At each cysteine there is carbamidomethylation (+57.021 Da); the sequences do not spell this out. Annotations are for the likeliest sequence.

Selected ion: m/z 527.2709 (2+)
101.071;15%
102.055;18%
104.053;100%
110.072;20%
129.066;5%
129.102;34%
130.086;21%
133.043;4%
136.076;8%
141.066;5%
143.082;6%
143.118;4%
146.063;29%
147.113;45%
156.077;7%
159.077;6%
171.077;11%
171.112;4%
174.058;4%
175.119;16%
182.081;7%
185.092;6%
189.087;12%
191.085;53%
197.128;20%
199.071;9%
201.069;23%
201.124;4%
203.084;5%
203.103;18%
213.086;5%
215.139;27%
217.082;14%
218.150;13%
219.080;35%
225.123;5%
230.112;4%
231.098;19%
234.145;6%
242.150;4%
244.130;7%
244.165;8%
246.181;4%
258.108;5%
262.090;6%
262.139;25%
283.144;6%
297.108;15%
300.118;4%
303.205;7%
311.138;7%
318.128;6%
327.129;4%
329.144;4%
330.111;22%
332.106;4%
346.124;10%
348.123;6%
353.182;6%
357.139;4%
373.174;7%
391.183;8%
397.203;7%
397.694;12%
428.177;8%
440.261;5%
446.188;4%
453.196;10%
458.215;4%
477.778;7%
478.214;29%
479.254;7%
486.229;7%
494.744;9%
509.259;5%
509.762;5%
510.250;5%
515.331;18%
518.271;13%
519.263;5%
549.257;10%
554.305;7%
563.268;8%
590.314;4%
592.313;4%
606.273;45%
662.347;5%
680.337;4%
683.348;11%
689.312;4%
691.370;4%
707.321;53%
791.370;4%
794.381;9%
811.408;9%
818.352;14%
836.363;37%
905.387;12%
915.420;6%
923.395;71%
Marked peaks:
147.113	y1
246.181	y2
303.205	y3
440.261	y4
554.305	y5
683.348	y6
811.408	y7
129.102	y1-18
130.086	y1-17
794.381	y7-17
397.203	y7-18(2+)
397.694	y7-17(2+)
225.123	b2-18
353.182	b3-18
102.055	a1
215.139	a2
518.271	prec-18(2+)
101.071	imm Q
110.072	imm H
Top candidate: ELQENHGVK [99%]
Mods: none
Elemental formula: C44H72N14O16
Calculated mass: 1052.5251 Da
Precursor error: +2.1 ppm
Cleavages seen: 7 of 8
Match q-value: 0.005
Residues the ladder does not order: E1-L2
Looks chimeric with: MSETGASEDK [z=2] - b2 219.080, y2 262.139, b3 348.123, y3 391.183, y4 478.214, y6 606.273, y7 707.321, y8 836.363, y9 923.395

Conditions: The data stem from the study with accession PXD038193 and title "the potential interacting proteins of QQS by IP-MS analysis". The biological source of the sample is Arabidopsis thaliana. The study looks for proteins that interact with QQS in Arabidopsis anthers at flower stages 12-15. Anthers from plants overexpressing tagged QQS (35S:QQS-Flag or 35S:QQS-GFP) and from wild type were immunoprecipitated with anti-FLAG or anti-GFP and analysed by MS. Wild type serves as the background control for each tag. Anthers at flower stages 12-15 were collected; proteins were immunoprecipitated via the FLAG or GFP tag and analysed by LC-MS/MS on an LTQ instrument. Protease: trypsin. Measured on LTQ (HCD).